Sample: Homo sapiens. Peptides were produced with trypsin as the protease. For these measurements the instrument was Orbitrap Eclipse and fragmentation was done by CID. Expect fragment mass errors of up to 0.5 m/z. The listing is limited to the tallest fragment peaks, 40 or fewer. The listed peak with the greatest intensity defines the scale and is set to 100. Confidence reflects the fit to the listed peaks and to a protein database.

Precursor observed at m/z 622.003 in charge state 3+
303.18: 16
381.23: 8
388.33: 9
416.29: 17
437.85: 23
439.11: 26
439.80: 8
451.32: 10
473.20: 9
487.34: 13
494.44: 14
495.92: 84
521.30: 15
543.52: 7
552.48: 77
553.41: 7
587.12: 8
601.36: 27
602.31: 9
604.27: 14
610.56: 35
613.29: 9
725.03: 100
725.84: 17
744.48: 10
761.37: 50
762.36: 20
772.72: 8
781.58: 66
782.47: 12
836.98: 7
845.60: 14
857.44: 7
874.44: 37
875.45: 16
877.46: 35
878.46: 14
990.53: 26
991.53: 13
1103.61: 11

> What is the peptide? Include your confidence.
(tmtpro)-LSENEIIC(cam)NALQR [0.99]

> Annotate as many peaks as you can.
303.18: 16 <y(2)>
381.23: 8 <y(6)²⁺>
388.33: 9 <?>
416.29: 17 <y(3)>
437.85: 23 <y(7)²⁺>
439.11: 26 <?>
439.80: 8 <?>
451.32: 10 <?>
473.20: 9 <?>
487.34: 13 <y(4)>
494.44: 14 <y(8)²⁺>
495.92: 84 <b(6)²⁺>
521.30: 15 <?>
543.52: 7 <b(7)-H2O²⁺>
552.48: 77 <b(7)²⁺>
553.41: 7 <?>
587.12: 8 <?>
601.36: 27 <y(5)>
602.31: 9 <y(5) 13C>
604.27: 14 <?>
610.56: 35 <?>
613.29: 9 <?>
725.03: 100 <b(10)²⁺>
725.84: 17 <?>
744.48: 10 <?>
761.37: 50 <y(6)>
762.36: 20 <y(6) 13C>
772.72: 8 <?>
781.58: 66 <b(11)²⁺>
782.47: 12 <?>
836.98: 7 <?>
845.60: 14 <b(12)²⁺>
857.44: 7 <y(7)-NH3>
874.44: 37 <y(7)>
875.45: 16 <y(7) 13C>
877.46: 35 <b(5)>
878.46: 14 <b(5) 13C>
990.53: 26 <b(6)>
991.53: 13 <b(6) 13C>
1103.61: 11 <b(7)>

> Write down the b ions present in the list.
b5, b6, b7, b10, b11 and b12.